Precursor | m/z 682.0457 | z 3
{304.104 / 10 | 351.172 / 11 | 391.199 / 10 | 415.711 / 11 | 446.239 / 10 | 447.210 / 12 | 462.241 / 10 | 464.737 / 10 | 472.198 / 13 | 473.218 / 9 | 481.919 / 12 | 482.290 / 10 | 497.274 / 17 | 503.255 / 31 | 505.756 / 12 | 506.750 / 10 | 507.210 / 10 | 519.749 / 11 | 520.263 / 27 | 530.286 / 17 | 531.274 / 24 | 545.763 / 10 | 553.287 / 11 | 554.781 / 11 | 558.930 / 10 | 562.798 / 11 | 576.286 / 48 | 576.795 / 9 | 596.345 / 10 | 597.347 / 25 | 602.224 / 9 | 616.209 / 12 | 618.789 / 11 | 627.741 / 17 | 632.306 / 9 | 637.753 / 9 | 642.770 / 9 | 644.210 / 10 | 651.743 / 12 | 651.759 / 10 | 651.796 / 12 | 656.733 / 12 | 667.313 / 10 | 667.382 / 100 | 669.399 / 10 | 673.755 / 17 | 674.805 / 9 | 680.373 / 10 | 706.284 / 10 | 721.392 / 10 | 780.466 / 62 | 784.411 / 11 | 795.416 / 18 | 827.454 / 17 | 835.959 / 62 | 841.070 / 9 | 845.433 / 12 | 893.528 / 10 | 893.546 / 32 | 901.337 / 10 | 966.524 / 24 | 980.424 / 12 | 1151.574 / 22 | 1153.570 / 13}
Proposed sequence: LPYPLHNSTQIIAVHNVK [0.90]
Mods: none
Monoisotopic mass: 2043.1265 Da
Intensity explained: 42%
Bonds covered: 7 of 17
Stretches of unproven order: L1-Y3, P4-H6, N7-Q10, H15-K18
What each peak is: 497.27 y4; 596.35 y5; 667.38 y6; 780.47 y7; 893.55 y8; 835.96 y15++; 721.39 b6; 1151.57 b10; 576.29 b10++; 827.45 y15-NH3++; 503.26 b9-H2O++; 680.37 b12-H2O++; 351.17 int. VHN; 462.24 int. PLHN

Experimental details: The sample: organism: Macaca fascicularis; material: sperm. Protein digestion was performed with trypsin. The mass spectrometer used for acquisition was timsTOF Pro.